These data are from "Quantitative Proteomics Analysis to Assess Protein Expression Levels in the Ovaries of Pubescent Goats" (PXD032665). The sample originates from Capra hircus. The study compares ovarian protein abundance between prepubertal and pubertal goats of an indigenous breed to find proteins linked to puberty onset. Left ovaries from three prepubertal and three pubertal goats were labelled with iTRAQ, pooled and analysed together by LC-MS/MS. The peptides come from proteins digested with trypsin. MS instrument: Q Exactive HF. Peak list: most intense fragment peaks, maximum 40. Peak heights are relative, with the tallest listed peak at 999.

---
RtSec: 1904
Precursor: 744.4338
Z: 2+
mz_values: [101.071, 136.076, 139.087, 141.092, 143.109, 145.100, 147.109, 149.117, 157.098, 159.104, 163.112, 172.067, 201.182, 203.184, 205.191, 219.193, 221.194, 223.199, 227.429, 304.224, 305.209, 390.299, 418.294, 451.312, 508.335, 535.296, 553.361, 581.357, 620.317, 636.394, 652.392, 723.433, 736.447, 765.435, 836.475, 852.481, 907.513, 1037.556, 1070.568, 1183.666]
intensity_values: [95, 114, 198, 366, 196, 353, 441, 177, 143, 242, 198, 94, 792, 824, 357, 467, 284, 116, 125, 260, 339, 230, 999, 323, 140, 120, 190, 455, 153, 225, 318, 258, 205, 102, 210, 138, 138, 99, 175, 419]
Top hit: [iTRAQ8plex]-LYAAEGQK[iTRAQ8plex]
How sure: 0.99
Alternative assignments: nothing close
PTMs: an iTRAQ 8-plex tag on the N-terminus and an iTRAQ 8-plex tag on K8
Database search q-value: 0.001
Protein: Cullin-4B (CUL4B, A0A452FK65)
Protein positions: 510-517
Species: Capra hircus
Fragment annotation: b1 = 418.294, b2 = 581.357, intact tag = 305.209, y1 = 451.312, b3 = 652.392, b4 = 723.433, a1 = 390.299, y3 = 636.394, y5 = 836.475, a2 = 553.361, y7 = 1070.568, b5 = 852.481, y6 = 907.513, immonium Y = 136.076, y4 = 765.435, b7 = 1037.556, immonium Q = 101.071